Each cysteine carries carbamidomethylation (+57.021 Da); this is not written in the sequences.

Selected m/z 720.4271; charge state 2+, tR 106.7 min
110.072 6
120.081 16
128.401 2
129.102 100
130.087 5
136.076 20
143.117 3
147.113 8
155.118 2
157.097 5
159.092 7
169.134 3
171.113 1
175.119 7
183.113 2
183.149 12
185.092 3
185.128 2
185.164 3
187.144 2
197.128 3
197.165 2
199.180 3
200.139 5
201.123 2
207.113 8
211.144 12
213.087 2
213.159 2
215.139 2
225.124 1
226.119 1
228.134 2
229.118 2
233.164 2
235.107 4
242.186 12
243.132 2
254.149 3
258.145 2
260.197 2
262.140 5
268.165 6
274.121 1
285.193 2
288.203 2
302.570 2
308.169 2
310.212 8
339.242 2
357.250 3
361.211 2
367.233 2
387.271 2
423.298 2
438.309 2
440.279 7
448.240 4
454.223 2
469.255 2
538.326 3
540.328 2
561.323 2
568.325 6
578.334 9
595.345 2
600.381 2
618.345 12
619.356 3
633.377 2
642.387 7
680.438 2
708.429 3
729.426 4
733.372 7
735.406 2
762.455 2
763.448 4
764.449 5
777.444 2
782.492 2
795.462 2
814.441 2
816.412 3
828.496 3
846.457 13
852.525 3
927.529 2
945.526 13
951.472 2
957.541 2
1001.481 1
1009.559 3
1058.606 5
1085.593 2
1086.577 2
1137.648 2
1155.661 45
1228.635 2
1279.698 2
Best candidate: [+43.0058]-IKPLVLDGLSVDK 0.90
Mods: carbamylation on the N-terminus
Formula: C65H114N16O20
Bonds covered: 12 of 12
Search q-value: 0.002
From protein: Histone H2A.V (GEV33_007391, A0A8J6HIE2)
Taxon: Tenebrio molitor
Measured neutral mass: 1438.840 Da
Order not fixed by the main ion series: none
Explained peaks:
- 129.10: a1
- 1155.66: y11
- 846.46: y8
- 945.53: y9
- 618.35: y6
- 183.15: internal-PL-CO
- 211.14: internal-PL
- 578.33: y11(2+)
- 147.11: y1
- 310.21: internal-PLV
- 733.37: y7
- 642.39: y12(2+)
- 268.17: b2-NH3
- 262.14: y2
- 1058.61: y10
- 130.09: y1-NH3
- 157.10: b1
- 448.24: y4
- 538.33: internal-PLVLD
- 143.12: internal-GL-CO
- 185.16: internal-LV-CO
- 1137.65: y11-H2O
- 423.30: internal-PLVL
- 361.21: y3
- 201.12: internal-LS
- 595.35: internal-PLVLDG
- 183.11: internal-LS-H2O
- 540.33: b10(2+)
- 339.24: internal-KPL
- 258.15: internal-GLS
- 438.31: internal-KPLV
- 633.38: y12-H2O(2+)
- 213.16: internal-LV
- 285.19: b2
- 229.12: internal-LD
- 561.32: y5
- 171.11: internal-GL

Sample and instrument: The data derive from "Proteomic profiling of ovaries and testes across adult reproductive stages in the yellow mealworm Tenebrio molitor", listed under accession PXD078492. Material from Tenebrio molitor was analysed. The study profiles the proteomes of adult yellow mealworm gonads to follow reproductive ageing. Ovaries and testes were taken from one eclosion cohort at 1, 20 and 50 days after eclosion: newly emerged adults, peak oviposition and post-peak. Sample details: material: ovary; time: 1 days post-eclosion. enzyme=trypsin. Fragmentation: HCD; instrument: Q Exactive HF.